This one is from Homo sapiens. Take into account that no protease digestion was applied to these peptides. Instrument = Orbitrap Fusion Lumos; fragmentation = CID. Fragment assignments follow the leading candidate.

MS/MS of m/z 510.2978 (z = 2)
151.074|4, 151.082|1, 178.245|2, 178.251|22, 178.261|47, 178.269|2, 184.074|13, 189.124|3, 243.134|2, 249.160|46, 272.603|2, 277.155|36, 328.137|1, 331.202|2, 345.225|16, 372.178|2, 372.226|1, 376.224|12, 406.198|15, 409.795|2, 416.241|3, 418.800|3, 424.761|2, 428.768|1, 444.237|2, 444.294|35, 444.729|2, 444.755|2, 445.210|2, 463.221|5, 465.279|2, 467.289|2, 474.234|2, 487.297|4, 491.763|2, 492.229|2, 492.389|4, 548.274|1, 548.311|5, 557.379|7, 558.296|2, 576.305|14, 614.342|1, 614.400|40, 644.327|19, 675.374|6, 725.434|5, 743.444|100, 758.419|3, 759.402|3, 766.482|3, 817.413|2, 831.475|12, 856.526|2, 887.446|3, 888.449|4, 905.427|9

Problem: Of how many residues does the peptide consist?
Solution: Its length is 9 residues.

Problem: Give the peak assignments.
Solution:
189.124 → y2 +GL
345.225 → y3 +R
444.294 → y4 +V
557.379 → y5 +L
614.400 → y6 +G
743.444 → y7 +E
372.226 → y7++
856.526 → y8 +L
428.768 → y8++
277.155 → b2 +YL
406.198 → b3 +E
463.221 → b4 +G
576.305 → b5 +L
675.374 → b6 +V
831.475 → b7 +R
416.241 → b7++
444.755 → b8++ +G
725.434 → y7-H2O
445.210 → b4-H2O
558.296 → b5-H2O
249.160 → a2
548.311 → a5
243.134 → internal LE

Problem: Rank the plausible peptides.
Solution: YLEGLVRGL - very high, 99%

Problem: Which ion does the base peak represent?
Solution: m/z 743.444 is due to y7, that is, the last 7 residues (EGLVRGL), charge 1+.

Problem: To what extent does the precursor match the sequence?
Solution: The theoretical value, m/z 510.2978, yields a relative error of -0.1 ppm.

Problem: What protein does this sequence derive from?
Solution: V-type proton ATPase subunit d 1 (ATP6V0D1, P61421), residues 15 to 23.

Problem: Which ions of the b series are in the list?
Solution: b2, b3, b4, b5, b6, b7 and b8.